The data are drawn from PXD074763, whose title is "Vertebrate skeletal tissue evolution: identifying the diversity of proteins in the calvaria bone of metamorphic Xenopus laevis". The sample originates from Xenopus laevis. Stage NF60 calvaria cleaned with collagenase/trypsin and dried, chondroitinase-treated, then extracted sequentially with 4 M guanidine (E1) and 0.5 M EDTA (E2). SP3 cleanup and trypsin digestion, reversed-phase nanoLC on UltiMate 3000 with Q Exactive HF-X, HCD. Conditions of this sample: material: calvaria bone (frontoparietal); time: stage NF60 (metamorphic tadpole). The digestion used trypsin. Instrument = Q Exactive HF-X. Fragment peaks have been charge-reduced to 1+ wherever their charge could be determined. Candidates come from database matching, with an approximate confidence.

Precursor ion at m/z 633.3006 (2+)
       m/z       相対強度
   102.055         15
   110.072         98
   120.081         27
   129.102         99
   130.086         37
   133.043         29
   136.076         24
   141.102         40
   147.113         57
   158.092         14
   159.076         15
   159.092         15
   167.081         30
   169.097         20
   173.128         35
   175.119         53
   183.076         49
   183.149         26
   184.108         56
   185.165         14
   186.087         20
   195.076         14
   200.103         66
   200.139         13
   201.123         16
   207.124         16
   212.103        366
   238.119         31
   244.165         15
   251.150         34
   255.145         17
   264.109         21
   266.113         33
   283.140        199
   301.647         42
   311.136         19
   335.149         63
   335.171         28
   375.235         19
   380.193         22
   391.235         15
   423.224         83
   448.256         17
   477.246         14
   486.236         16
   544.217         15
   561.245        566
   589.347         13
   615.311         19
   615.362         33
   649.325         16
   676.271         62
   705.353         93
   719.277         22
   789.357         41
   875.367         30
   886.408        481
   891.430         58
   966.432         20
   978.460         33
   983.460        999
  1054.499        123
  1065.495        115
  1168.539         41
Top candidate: PNAPPIDPEC[+57.0215]R
Assignment confidence: 99%
Not ruled out: nothing close
Modifications: carbamidomethylation on C10 | Elemental formula: C53H84N16O18S | Calculated monoisotopic mass: 1264.5870 Da | Precursor error: -0.3 ppm | Explained intensity: 74% | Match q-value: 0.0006
Annotation:
imm. E 102.055
imm. C(cam) 133.043
int AP-CO 141.102
y1-NH3 158.092
int AP 169.097
y1 175.119
a2 184.108
int NA 186.087
b2-NH3 195.076
b2 212.103
a3 255.145
b3-NH3 266.113
b3 283.140
y2 335.149
b4 380.193
int PPID 423.224
b5 477.246
y4-NH3 544.217
y4 561.245
y5 676.271
b7 705.353
y6 789.357
y7 886.408
y8-NH3 966.432
y8 983.460
y9 1054.499
y10 1168.539